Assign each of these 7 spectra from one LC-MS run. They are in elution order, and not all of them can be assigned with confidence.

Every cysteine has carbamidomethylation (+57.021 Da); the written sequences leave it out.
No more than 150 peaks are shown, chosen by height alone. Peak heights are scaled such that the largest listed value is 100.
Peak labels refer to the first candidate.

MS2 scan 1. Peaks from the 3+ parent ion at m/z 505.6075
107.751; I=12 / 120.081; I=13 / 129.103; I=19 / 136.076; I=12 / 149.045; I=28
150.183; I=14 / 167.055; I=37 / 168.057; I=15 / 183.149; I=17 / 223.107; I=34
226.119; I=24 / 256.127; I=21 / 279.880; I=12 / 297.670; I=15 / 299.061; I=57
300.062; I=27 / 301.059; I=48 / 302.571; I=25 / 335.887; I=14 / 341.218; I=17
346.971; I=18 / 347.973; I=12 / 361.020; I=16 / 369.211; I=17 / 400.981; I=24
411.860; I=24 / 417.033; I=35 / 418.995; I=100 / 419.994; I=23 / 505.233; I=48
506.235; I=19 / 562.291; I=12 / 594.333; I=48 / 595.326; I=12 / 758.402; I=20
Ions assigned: 594.333 (b6), 256.127 (b3), 129.103 (y1-H2O), 369.211 (b4), 341.218 (a4), 297.670 (y6 2+)
Top hit: TGPLPQQQAPAAHAK
Posterior probability: 90%
Modifications: none
Explained intensity: 15%
Species: Aspergillus brasiliensis
Order not fixed by the main ion series: T1-P3, P5-Q6, Q7-A9, P10-K15

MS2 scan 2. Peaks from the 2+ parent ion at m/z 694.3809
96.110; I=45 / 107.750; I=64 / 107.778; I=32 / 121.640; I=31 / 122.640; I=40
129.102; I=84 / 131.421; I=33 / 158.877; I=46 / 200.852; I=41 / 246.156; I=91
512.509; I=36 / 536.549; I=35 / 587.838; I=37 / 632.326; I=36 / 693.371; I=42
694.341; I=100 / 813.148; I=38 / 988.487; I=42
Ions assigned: 246.156 (y2), 988.487 (y9), 632.326 (y6)
Top hit: LASKDQIASLDAR
Posterior probability: 90%
Modifications: none
Explained intensity: 19%
Species: Aspergillus brasiliensis
Order not fixed by the main ion series: L1-K4, D5-I7, A8-D11, A12-R13

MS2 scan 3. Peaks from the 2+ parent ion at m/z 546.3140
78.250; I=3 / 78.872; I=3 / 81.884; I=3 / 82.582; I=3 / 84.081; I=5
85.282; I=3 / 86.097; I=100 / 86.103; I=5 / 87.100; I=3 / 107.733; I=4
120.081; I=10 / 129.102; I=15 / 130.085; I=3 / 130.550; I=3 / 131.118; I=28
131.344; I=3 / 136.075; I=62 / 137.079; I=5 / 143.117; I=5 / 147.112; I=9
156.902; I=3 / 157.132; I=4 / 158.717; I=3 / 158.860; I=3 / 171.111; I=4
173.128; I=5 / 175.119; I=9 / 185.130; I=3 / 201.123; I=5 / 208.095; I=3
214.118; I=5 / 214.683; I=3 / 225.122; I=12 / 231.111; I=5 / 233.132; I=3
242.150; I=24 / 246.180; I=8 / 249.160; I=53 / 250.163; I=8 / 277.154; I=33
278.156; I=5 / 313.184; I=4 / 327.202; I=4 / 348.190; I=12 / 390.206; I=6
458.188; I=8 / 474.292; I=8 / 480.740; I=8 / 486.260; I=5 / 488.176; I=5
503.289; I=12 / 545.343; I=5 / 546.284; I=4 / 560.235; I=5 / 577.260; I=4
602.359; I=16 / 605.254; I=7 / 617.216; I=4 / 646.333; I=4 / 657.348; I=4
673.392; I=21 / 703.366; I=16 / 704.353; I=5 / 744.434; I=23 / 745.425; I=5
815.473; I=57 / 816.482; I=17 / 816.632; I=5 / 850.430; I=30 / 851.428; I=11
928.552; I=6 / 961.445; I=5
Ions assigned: 86.097 (immonium L/I), 136.075 (immonium Y), 815.473 (y8), 249.160 (a2), 277.154 (b2), 242.150 (int. AAV), 744.434 (y7), 673.392 (y6), 816.482 (y8 isotope), 602.359 (y5), 503.289 (y4), 348.190 (b3), 175.119 (y1), 250.163 (a2 isotope), 390.206 (y3), 928.552 (y9), 143.117 (int. AV-CO), 214.118 (int. AAA), 278.156 (b2 isotope), 486.260 (y4-NH3), 137.079 (immonium Y isotope), 171.111 (int. AV), 313.184 (int. AAAV), 327.202 (int. LAAA), 157.132 (int. LA-CO), 87.100 (immonium L/I isotope), 185.130 (int. LA)
Top hit: YLAAAVITNR
Posterior probability: 99%
Modifications: none
Explained intensity: 63%
Species: Aspergillus brasiliensis
Order not fixed by the main ion series: T8-N9

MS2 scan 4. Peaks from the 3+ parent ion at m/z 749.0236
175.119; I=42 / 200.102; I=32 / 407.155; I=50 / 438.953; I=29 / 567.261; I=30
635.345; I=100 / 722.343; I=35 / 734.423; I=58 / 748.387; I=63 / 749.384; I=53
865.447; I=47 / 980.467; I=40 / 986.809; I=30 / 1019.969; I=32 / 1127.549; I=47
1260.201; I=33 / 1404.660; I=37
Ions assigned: 635.345 (y6), 734.423 (y7), 1127.549 (y10), 865.447 (y8), 980.467 (y9), 1404.660 (y12), 722.343 (b7-H2O)
Top hit: QPDTANLTYNFDMVSTSGRK
Posterior probability: 90%
Modifications: none
Explained intensity: 48%
Species: Aspergillus brasiliensis
Order not fixed by the main ion series: Q1-T8, Y9-N10, S15-K20

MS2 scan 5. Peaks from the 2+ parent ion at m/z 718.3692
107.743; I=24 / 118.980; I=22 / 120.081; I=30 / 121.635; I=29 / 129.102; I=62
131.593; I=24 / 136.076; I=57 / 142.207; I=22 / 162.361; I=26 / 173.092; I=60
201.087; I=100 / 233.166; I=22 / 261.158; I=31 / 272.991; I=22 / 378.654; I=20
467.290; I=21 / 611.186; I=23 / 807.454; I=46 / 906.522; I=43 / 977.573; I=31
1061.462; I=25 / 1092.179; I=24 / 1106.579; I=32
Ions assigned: 201.087 (b2), 129.102 (y1-H2O), 173.092 (a2), 136.076 (immonium Y), 807.454 (y7), 906.522 (y8), 977.573 (y9)
Top hit: AEEEAVAAIEYIK
Posterior probability: 90%
Modifications: none
Explained intensity: 50%
Species: Aspergillus brasiliensis
Order not fixed by the main ion series: A1-E2, A7-K13

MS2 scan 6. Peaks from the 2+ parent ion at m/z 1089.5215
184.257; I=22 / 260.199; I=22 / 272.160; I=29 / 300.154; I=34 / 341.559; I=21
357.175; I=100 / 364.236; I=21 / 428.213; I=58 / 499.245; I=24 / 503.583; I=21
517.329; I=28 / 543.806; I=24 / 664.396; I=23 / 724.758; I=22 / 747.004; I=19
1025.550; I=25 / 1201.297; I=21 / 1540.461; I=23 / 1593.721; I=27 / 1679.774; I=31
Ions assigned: 357.175 (b4), 428.213 (b5), 300.154 (b3), 1679.774 (y13), 272.160 (a3), 517.329 (y4), 1025.550 (y8), 499.245 (b6), 664.396 (y5), 260.199 (y2)
Top hit: [Acetyl]-GSIGAASMEFCFDVFKELK
Posterior probability: 90%
Modifications: acetylation on the N-terminus
Explained intensity: 63%
Species: Gallus gallus
Order not fixed by the main ion series: G1-I3, S7-C11, F12-V14, K16-E17, L18-K19

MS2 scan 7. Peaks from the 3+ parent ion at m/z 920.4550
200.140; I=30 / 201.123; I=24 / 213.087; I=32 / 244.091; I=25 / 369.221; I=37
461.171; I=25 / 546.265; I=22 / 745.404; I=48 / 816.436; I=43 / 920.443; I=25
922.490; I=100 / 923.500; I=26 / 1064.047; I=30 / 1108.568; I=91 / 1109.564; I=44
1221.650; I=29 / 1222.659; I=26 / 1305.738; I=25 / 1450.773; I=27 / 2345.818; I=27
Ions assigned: 922.490 (y8), 1108.568 (y9), 1109.564 (y9 isotope), 369.221 (y3), 1221.650 (y10), 1222.659 (y10 isotope), 923.500 (y8 isotope), 920.443 (prec 3+), 244.091 (b2)
Top hit: QDDFEFDILDATKIWPEDLVPPR
Posterior probability: 60%

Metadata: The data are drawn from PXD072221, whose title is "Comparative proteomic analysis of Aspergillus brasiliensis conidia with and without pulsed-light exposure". Organism(s): Aspergillus brasiliensis CBS 101740. Sample conditions: strain: CBS 101740; material: conidia; treatment: untreated control; dose: 0 J/cm2. Digestion protease: trypsin. Source instrument: Q Exactive HF.